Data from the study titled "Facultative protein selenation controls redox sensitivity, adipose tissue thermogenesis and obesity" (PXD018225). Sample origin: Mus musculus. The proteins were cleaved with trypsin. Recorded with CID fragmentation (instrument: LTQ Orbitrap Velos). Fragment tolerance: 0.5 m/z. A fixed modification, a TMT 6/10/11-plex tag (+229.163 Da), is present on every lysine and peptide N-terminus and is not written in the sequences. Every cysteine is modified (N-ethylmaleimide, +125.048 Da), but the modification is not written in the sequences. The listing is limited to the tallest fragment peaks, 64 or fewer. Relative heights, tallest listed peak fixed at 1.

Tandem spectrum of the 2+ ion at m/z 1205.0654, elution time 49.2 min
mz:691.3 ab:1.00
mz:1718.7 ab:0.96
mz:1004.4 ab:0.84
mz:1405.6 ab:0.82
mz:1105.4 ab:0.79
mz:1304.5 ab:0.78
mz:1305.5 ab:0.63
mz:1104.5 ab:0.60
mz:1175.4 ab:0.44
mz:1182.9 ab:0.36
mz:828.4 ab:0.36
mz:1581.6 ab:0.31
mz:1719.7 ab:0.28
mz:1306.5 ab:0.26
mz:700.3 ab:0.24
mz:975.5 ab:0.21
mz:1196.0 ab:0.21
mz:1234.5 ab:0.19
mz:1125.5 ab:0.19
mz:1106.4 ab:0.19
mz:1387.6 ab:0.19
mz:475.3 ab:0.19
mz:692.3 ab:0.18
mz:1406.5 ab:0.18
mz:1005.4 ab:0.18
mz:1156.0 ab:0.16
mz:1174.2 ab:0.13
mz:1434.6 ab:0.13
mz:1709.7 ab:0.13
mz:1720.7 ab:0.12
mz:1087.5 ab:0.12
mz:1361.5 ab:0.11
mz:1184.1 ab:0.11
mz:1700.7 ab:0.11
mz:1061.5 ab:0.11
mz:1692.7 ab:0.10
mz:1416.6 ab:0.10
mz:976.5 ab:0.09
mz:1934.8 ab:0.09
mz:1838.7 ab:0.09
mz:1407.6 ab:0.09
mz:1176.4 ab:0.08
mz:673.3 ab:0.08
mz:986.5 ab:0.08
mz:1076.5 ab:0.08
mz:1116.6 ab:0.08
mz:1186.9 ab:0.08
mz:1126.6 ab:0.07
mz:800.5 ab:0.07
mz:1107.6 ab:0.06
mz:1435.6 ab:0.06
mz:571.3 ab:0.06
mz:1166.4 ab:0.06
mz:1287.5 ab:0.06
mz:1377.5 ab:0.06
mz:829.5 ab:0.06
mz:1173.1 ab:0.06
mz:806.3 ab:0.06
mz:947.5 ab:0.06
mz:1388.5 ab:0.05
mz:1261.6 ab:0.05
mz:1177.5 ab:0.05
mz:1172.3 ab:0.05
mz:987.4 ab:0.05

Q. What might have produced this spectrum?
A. ICEQFEAETPTDSEATQR (almost certain, 99%)

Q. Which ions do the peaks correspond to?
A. {"475.3": "y4", "571.3": "b2", "673.3": "y6-H2O", "691.3": "y6", "692.3": "y6 13C", "700.3": "b3", "806.3": "y7", "828.4": "b4", "829.5": "b4 13C", "947.5": "a5", "975.5": "b5", "976.5": "b5 13C", "986.5": "y9-H2O", "1004.4": "y9", "1005.4": "y9 13C", "1076.5": "a6", "1087.5": "b6-NH3 or y10-H2O", "1104.5": "b6", "1105.4": "y10", "1106.4": "y10 13C", "1175.4": "b7", "1176.4": "b7 13C", "1196.0": "precursor-H2O 2+", "1234.5": "y11", "1304.5": "b8", "1305.5": "y12", "1306.5": "y12 13C", "1377.5": "a9", "1387.6": "b9-H2O", "1405.6": "b9", "1406.5": "b9 13C", "1416.6": "y13-H2O", "1434.6": "y13", "1435.6": "y13 13C", "1581.6": "y14", "1692.7": "y15-NH3", "1700.7": "b12-H2O", "1709.7": "y15", "1718.7": "b12", "1719.7": "b12 13C", "1838.7": "y16", "1934.8": "b14"}

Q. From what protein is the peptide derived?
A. Peroxisomal biogenesis factor 19 (Pex19, Q8VCI5), residues 228 to 245.

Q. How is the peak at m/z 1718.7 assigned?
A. Ion b12 is the peak at m/z 1718.7: the first 12 residues (ICEQFEAETPTD), charge 1+.

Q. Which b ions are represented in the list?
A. b2, b3, b4, b5, b6, b7, b8, b9, b12 and b14.